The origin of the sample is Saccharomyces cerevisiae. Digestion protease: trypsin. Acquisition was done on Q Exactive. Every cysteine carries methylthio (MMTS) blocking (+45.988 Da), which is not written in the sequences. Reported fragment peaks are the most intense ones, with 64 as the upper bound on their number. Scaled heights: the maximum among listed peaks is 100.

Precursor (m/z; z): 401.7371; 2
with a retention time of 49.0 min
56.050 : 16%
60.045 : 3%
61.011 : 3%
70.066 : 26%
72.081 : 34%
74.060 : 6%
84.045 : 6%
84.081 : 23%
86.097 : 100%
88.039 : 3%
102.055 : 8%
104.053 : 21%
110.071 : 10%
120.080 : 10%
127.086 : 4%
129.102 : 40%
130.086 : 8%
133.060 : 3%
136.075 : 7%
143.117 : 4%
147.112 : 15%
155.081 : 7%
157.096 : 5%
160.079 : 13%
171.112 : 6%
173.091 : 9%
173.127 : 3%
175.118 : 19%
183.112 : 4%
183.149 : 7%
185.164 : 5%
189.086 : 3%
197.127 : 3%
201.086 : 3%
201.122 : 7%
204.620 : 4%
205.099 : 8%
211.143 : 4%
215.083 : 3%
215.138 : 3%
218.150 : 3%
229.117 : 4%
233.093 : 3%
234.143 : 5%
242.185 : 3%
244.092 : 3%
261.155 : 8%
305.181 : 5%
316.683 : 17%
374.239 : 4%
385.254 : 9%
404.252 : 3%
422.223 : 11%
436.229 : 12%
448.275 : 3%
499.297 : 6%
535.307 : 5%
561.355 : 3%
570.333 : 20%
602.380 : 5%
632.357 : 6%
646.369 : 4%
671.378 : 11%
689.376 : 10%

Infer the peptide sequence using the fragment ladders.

The precursor is at m/z 401.7371, its charge is 2+, and its neutral mass is 801.460 Da.

y series from the C-terminal end, starting value H2O + H+ (19.018):
y1 147.112: +128.094 = K
y2 234.143: +87.031 = S
y4 422.223: +188.080 = a gap that could be G + M, or S + T
y5 535.307: +113.084 = L/I
y6 632.357: +97.050 = P
y7 689.376: +57.019 = G
The gap from the last y ion to the whole peptide (MH+) is 113.09, which corresponds to L/I

Putting the steps together: LGPL[188.080 Da]SK. This is not a full sequence. Mass does not tell L from I, so L stands for either.

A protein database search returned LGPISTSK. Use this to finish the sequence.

ST weighs 188.080, for the gap of 188.080.
Calculated mass 801.460 Da; observed 801.460 Da.

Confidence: confident
Labelled peaks: 86.097 is imm L/I, 129.102 is y1-H2O, 70.066 is imm P, 84.081 is imm K-NH3, 316.683 is y6^2+, 147.112 is y1, 422.223 is y4, 689.376 is y7, 130.086 is y1-NH3, 632.357 is y6, 74.060 is imm T, 171.112 is b2, 535.307 is y5, 234.143 is y2, 143.117 is a2, 60.045 is imm S